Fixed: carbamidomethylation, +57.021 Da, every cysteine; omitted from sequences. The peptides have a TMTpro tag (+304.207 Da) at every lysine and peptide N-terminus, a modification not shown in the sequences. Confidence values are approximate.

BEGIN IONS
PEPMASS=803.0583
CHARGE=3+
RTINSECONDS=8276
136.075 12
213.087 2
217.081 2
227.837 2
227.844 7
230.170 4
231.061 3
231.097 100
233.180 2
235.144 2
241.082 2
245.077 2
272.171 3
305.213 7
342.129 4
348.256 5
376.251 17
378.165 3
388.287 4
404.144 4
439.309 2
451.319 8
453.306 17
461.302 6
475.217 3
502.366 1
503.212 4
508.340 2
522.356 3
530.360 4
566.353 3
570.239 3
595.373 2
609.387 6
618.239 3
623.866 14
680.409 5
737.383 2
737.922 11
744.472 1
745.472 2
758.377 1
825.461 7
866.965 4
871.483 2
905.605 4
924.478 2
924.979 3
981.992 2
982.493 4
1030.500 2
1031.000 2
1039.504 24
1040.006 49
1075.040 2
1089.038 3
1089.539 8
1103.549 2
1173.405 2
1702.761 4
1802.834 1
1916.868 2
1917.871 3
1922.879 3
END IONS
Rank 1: APKPEDIDEEDDDVPD
Confidence in the match: 0.99
Competing matches: none close
Elemental formula: C90[13C]14H161N19[15N]4O41
Monoisotopic mass: 2406.1571 Da
Precursor mass error: -1.7 ppm
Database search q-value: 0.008
Protein: Transcription factor BTF3 homolog 4 (BTF3L4, Q96K17)
Position in protein: 129-144
Precursor neutral mass: 2406.153 Da
Labelled peaks: 231.097 is y2, 1040.006 is b13^2 13C, 1039.504 is b13^2, 453.306 is b3^2, 376.251 is b1, 623.866 is b6^2, 737.922 is b8^2, 305.213 is tag ion, 348.256 is a1, 680.409 is b7^2, 905.605 is b3, 342.129 is internal PED, 530.360 is internal PK, 866.965 is b10^2, 982.493 is b12^2 13C, 1089.038 is b14^2, 1917.871 is y14-18 13C, 566.353 is b5^2, 924.979 is b11^2 13C, 231.061 is internal DD, 570.239 is internal PEDID, 871.483 is internal PKPED, 1031.000 is b13-17^2, 217.081 is internal ED-28, 1916.868 is y14-18, 245.077 is internal ED, 981.992 is b12^2, 213.087 is y2-18, 1030.500 is b13-18^2, 924.478 is b11^2, 502.366 is internal PK-28

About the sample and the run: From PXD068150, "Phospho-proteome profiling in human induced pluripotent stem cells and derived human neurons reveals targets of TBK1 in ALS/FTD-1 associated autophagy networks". Taxonomy: Homo sapiens. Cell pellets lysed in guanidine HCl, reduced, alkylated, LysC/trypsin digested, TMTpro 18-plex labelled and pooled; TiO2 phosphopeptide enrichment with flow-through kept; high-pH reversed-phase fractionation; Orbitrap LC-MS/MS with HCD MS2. Experimental condition: method: TMTpro 18-plex, Orbitrap HCD MS2. Digestion was done with trypsin. The experiment used HCD for fragmentation.